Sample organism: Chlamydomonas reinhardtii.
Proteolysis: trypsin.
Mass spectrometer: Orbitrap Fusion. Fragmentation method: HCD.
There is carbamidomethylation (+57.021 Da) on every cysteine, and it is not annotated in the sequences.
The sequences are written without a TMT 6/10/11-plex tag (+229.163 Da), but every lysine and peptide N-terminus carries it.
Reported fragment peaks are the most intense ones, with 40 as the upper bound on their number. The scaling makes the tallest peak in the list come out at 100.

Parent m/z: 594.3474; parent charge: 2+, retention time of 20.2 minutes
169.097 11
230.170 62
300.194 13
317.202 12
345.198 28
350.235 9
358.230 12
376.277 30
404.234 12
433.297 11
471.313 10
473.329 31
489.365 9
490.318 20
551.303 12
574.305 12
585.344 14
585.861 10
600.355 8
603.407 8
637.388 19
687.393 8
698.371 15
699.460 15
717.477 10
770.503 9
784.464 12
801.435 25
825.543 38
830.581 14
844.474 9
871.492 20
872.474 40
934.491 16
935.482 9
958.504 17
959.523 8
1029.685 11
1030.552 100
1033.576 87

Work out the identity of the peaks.
- y1 +K, 376.277
- y2 +G, 433.297
- y3 +G, 490.318
- y4 +F, 637.388
- y6 +SF, 871.492
- b1 +S, 317.202
- b2 +S, 404.234
- b3 +F, 551.303
- b4 +F, 698.371
- precursor-18(2+), 585.344
- cleaved tag, 230.170

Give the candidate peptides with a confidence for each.
* SSFFGGK (prob. 0.99)